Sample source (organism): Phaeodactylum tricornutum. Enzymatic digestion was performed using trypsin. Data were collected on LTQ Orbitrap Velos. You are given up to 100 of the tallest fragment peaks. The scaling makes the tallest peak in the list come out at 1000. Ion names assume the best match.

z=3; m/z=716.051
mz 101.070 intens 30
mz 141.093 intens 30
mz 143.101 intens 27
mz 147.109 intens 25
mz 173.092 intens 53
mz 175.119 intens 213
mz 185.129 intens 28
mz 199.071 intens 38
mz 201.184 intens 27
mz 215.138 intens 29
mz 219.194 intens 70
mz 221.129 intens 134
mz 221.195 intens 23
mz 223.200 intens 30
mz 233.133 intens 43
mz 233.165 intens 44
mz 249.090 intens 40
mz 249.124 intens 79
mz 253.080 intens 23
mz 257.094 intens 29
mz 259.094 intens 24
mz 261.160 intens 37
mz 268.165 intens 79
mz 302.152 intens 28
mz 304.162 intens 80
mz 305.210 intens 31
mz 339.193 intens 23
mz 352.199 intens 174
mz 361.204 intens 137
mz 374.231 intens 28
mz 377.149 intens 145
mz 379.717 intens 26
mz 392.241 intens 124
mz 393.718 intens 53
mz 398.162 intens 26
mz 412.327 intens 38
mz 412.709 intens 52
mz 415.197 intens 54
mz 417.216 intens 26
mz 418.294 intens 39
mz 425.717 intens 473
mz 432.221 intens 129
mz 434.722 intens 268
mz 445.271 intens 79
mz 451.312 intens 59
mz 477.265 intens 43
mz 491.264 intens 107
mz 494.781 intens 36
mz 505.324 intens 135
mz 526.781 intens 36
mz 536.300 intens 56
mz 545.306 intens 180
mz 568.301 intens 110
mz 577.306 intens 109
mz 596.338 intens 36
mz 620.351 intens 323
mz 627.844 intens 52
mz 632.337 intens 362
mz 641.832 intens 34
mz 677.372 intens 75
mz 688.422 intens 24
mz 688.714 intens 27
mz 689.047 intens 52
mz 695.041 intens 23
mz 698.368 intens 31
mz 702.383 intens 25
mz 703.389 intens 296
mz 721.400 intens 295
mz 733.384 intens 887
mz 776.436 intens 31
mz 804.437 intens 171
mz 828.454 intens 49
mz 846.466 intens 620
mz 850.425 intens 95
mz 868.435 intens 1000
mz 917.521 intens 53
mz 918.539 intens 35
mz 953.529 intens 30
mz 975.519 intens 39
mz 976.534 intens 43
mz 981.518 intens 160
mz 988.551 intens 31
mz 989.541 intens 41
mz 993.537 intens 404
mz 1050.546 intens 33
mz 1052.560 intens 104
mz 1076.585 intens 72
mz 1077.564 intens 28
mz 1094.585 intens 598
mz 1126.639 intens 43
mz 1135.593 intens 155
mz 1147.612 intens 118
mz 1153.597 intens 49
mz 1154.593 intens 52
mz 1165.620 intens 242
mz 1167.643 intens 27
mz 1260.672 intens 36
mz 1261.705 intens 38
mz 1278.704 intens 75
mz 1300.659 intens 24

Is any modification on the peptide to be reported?
Yep: an iTRAQ 8-plex tag on the N-terminus and oxidation on M5.

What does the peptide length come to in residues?
16 amino acid residues.

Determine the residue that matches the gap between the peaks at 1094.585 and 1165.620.
Gap: 71.035 | Match: alanine (A) | Residue mass: 71.037

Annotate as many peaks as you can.
b5+	868.44
y6+	733.38
y7+	846.47
y9+	1094.59
y8+	993.54
y5+	632.34
b3+	620.35
b4-H2O+	703.39
b4+	721.40
y10+	1165.62
y1+	175.12
y4+	545.31
b5-CH4SO+	804.44
b6+	981.52
b8-H2O+	1135.59
b2+	505.32
int. TF-CO	221.13
y3+	432.22
b1+	392.24
y10-H2O+	1147.61
b7+	1052.56
b5-H2O+	850.43
y2+	304.16
int. TF	249.12
y11+	1278.70
y9-H2O+	1076.59
y3-NH3+	415.20
b6-CH4SO+	917.52
int. AT	173.09
b8+ isotope	1154.59
b8+	1153.60
y7-H2O+	828.45
int. FL-CO	233.17
int. TM[+15.9949]	249.09
y8-H2O+	975.52
int. FL	261.16
y11-H2O+	1260.67
cleaved tag	305.21
Imm-Q	101.07
a6+	953.53
int. LT	215.14
y9-NH3+	1077.56
int. IA	185.13
b9+	1300.66

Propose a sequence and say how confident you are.
[+304.2054]-SIDTM[+15.9949]IATFLTSLQER [0.99]

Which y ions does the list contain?
y1, y2, y3, y4, y5, y6, y7, y8, y9, y10 and y11.

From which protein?
Pol1-like DNA polymerase (PHATRDRAFT_51407, B7FPT9), residues 450 to 465.

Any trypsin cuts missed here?
No site was missed.